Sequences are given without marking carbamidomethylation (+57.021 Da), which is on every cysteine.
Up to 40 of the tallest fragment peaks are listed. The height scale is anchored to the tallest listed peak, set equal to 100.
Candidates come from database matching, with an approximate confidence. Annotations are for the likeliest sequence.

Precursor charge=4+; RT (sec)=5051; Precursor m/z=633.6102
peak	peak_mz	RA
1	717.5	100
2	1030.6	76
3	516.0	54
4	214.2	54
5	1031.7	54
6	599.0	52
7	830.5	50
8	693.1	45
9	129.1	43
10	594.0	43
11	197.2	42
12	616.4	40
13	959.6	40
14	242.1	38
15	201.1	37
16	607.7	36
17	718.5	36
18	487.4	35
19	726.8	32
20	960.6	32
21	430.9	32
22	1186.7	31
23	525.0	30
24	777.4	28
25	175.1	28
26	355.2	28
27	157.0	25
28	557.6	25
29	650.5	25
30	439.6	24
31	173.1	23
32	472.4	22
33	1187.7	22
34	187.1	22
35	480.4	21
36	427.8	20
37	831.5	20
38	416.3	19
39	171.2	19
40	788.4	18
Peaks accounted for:
175.1	y1
416.3	y3
487.4	y4
616.4	y5
717.5	y6
830.5	y7
959.6	y8
480.4	y8++
1030.6	y9
516.0	y9++
1186.7	y11
594.0	y11++
650.5	y12++
726.8	y21+++
242.1	b2
355.2	b3
157.0	y1-H2O
472.4	b9-H2O++
557.6	b11-H2O++
693.1	b14-H2O++
214.2	a2
777.4	y15-NH3++ or y15-H2O++
718.5	y6 iso1
831.5	y7 iso1
1031.7	y9 iso1
1187.7	y11 iso1
Top hit: QLLPAEHTAVATIGVAELTEAIKR
Confidence: near certain
Modifications: none
Formula: C112H191N31O35
Error: -0.1 ppm
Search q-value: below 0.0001
Species: Mycolicibacterium smegmatis
Measured neutral mass: 2530.412 Da
Residues the ladder does not order: Q1-L2, P4-T12, G14-V15, I22-K23

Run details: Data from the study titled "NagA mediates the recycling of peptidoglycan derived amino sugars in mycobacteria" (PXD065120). The sample was sourced from Mycolicibacterium smegmatis. Sample details: material: whole cells; medium: Middlebrook 7H9; time: mid-exponential phase (OD600 0.8); genotype: wild type. The digesting enzyme was trypsin. The experiment used Orbitrap Fusion as its mass spectrometer. Fragment tolerance: 0.5 m/z.